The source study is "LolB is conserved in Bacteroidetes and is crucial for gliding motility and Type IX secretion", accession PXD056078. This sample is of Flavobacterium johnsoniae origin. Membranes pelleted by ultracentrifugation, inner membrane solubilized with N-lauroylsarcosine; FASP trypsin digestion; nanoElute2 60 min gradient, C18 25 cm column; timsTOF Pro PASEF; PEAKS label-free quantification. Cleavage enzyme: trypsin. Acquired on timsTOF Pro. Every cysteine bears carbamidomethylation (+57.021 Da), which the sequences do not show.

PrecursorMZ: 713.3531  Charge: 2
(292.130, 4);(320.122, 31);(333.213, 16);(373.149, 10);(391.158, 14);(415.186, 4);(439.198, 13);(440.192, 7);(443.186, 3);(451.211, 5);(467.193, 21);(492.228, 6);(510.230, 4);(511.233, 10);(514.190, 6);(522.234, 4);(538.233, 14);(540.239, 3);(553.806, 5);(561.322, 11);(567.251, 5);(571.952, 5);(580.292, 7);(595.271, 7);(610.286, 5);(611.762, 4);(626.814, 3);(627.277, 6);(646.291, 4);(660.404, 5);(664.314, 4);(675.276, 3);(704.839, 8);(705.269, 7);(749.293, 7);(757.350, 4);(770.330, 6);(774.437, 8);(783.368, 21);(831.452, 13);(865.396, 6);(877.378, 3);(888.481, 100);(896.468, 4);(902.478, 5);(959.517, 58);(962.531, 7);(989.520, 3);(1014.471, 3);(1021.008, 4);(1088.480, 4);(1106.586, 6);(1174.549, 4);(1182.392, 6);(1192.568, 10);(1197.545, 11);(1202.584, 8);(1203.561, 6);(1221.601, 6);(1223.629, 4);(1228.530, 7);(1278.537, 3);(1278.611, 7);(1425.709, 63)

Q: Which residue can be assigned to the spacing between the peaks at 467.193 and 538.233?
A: It works out to 71.040, which fits alanine (A) (residue mass 71.037).

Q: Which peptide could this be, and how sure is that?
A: FGDFAGGNVDIVSK [0.99]

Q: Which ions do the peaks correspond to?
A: 292.130 -> a3 | 320.122 -> b3 | 333.213 -> y3 | 439.198 -> a4 | 467.193 -> b4 | 538.233 -> b5 | 553.806 -> y11(2+) | 561.322 -> y5 | 660.404 -> y6 | 704.839 -> p-NH3(2+) | 749.293 -> b8-NH3 | 774.437 -> y7 | 831.452 -> y8 | 865.396 -> b9 | 888.481 -> y9 | 959.517 -> y10 | 1106.586 -> y11 | 1174.549 -> b12-H2O | 1192.568 -> b12 | 1221.601 -> y12 | 1278.611 -> y13 | 1425.709 -> p